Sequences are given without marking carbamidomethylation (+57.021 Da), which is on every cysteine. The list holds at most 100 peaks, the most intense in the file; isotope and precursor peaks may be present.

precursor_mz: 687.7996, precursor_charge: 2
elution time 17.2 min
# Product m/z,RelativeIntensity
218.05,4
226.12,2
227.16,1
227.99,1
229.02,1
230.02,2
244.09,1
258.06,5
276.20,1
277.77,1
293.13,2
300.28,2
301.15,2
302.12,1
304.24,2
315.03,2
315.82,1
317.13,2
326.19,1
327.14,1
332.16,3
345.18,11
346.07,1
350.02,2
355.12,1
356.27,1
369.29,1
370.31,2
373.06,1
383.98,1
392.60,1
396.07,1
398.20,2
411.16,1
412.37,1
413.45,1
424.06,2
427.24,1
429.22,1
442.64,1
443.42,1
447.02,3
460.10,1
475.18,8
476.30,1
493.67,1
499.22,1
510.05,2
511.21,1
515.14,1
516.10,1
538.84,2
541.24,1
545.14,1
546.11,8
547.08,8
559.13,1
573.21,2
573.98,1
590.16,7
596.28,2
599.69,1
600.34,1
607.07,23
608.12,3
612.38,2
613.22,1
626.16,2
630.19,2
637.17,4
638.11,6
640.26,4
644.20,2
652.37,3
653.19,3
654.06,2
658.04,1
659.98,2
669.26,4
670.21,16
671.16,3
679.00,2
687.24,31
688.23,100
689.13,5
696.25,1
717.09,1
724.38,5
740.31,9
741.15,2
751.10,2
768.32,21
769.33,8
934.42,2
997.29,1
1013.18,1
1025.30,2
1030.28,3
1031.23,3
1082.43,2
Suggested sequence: RSTPPTQPCGCN
Confidence: 99%
Molecular formula: C53H87N19O20S2; Error: +2.2 ppm; Explained intensity: 25%; Bond coverage: 7 of 11; Protein's organism: Bacillus subtilis
Assigned peaks: 293.13 y2, 350.02 y3, 510.05 y4, 607.07 y5, 1030.28 y9, 244.09 b2, 345.18 b3, 640.26 b6, 768.32 b7, 1025.30 b9, 1082.43 b10, 332.16 y3-H2O, 590.16 y5-NH3, 226.12 b2-H2O, 327.14 b3-H2O, 424.06 b4-H2O, 317.13 a3, 679.00 precursor-H2O²⁺, 608.12 y5 M+1, 769.33 b7 M+1

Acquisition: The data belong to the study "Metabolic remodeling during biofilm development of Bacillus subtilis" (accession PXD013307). Organism of origin: Bacillus subtilis subsp. subtilis NCIB 3610 = ATCC 6051 = DSM 10. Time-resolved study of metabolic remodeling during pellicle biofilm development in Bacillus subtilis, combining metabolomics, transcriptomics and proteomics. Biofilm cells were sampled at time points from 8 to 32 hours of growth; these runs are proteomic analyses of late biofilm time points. Recorded for this sample: strain: NCIB 3610; material: pellicle biofilm cells; time: 28 h. Protease used: trypsin. Ion dissociation was performed by HCD. Expect fragment mass errors of up to 0.5 m/z.